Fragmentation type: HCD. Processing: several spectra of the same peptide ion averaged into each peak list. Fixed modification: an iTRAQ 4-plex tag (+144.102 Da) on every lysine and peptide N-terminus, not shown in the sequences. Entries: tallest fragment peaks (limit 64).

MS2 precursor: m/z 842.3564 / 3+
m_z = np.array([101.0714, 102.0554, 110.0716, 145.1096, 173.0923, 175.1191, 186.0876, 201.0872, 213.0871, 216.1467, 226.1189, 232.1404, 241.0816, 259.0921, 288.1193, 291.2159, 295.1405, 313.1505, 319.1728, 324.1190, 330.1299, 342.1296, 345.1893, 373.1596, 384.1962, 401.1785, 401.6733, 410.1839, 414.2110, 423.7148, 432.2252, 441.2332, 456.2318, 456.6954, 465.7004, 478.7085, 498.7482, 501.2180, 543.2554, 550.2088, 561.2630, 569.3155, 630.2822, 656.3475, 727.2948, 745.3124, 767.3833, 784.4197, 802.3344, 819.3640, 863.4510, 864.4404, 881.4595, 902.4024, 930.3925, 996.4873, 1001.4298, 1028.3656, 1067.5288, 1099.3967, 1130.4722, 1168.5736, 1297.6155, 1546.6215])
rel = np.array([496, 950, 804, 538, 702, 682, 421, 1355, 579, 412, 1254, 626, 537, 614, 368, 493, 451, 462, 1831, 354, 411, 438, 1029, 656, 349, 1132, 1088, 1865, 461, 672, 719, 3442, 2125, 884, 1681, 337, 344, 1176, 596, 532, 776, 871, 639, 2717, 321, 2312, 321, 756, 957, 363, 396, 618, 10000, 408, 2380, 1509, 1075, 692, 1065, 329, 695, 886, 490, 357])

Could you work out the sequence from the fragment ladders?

Precursor m/z 842.3564, charge 3+, neutral mass 2524.047 Da.

y series (read from the C-terminus; start 19.018, water plus a proton):
y1 175.1191: +156.1013 = R
y2 232.1404: +57.0213 = G
y3 319.1728: +87.0324 = S
y4 456.2318: +137.0590 = H
y5 569.3155: +113.0837 = L/I
y6 656.3475: +87.0320 = S
y8 881.4595: +225.1120 = maybe P + Q; order not shown
y9 996.4873: +115.0278 = D
y10 1067.5288: +71.0415 = A
y11 1168.5736: +101.0448 = T
y12 1297.6155: +129.0419 = E
The gap from the last y ion to the whole peptide (MH+) is 1227.44, which corresponds to a gap of unknown composition

b series read N-terminus first; origin at a proton (1.007):
b1 216.1467: +215.1394 = A with the terminal +144.10
b2 345.1893: +129.0426 = E
b3 432.2252: +87.0359 = S
b4 561.2630: +129.0378 = E
b ion 1028.3656: +467.1026 = a gap of unknown composition

Given the precursor mass, the b ion at 1028.3656 and the y ion at 1297.6155 break bonds that are 200.08 apart: maybe A + E, or C + P; order not shown

Reading, N- to C-terminus: AESE(467.1026 Da)(200.08 Da)ETAD(225.1120 Da)SLHSGR (unresolved stretches are given as masses). Read L as L or I.

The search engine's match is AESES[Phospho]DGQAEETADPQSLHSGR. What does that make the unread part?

S[Phospho]DGQ accounts for the 467.1026 gap (calc. 467.105).
AE accounts for the 200.08 gap (calc. 200.080).
PQ accounts for the 225.1120 gap (calc. 225.111).
The whole peptide comes to 2524.047 Da, against 2524.047 measured.

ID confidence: high, 95%
Explained peaks: 101.07 -> immonium Q | 102.06 -> immonium E | 110.07 -> immonium H | 145.11 -> tag ion | 173.09 -> internal-TA | 175.12 -> y1 | 186.09 -> internal-GQ | 201.09 -> internal-AE | 213.09 -> internal-DP | 216.15 -> b1 | 226.12 -> internal-PQ | 232.14 -> y2 | 241.08 -> internal-EE-H2O | 259.09 -> internal-EE | 288.12 -> internal-TAD | 295.14 -> internal-PQS-H2O | 313.15 -> internal-PQS | 319.17 -> y3 | 330.13 -> internal-AEE | 345.19 -> b2 | 384.20 -> y7-NH3(2+) | 414.21 -> b3-H2O | 432.23 -> b3 | 441.23 -> y8(2+) | 456.23 -> y4 | 498.75 -> y9(2+) | 543.26 -> b4-H2O | 561.26 -> b4 | 569.32 -> y5 | 630.28 -> b5-H3PO4 | 656.35 -> y6 | 745.31 -> b6-H3PO4 | 767.38 -> y7-NH3 | 802.33 -> b7-H3PO4 | 863.45 -> y8-H2O | 864.44 -> y8-NH3 | 881.46 -> y8 | 930.39 -> b8-H3PO4 | 996.49 -> y9 | 1001.43 -> b9-H3PO4 | 1028.37 -> b8 | 1067.53 -> y10 | 1130.47 -> b10-H3PO4 | 1168.57 -> y11 | 1297.62 -> y12 | 1546.62 -> b14-H3PO4